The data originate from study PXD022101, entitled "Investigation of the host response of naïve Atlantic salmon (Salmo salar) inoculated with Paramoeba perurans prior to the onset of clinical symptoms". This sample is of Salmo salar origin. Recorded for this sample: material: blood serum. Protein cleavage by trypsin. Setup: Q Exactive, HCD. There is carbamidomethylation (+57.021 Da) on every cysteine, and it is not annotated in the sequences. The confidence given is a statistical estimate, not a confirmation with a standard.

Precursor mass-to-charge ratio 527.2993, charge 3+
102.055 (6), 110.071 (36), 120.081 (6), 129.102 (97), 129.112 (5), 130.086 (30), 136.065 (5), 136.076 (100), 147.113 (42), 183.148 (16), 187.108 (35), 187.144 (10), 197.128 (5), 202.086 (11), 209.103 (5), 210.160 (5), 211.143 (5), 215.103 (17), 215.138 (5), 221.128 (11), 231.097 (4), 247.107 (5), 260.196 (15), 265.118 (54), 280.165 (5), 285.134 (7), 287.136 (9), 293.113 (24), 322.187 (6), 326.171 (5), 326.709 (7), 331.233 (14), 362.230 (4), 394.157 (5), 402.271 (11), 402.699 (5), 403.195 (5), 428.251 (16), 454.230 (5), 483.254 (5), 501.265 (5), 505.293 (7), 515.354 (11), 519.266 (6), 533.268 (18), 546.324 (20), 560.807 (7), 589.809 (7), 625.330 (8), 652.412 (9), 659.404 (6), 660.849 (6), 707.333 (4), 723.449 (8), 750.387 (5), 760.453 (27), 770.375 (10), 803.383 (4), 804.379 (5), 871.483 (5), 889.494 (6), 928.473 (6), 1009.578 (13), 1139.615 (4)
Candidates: {"KVDVEGGATAHIAALK": "high"}
PTMs: none | Formula: C69H118N20O22 | Monoisotopic mass: 1578.8730 Da | Intensity explained: 45% | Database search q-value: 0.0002 | Species: Salmo salar | Observed mass: 1578.876 Da
Fragment matches:
147.11 y1
260.20 y2
331.23 y3
402.27 y4
515.35 y5
652.41 y6
326.71 y6^2
723.45 y7
362.23 y7^2
1009.58 y11
505.29 y11^2
928.47 b10
533.27 b11^2
589.81 b12^2
625.33 b13^2
660.85 b14^2
129.10 y1-18
130.09 y1-17
560.81 y12-18^2
210.16 b2-18
211.14 b2-17
326.17 b3-17
287.14 GGAT internal
322.19 AHI internal
102.06 Imm-E
110.07 Imm-H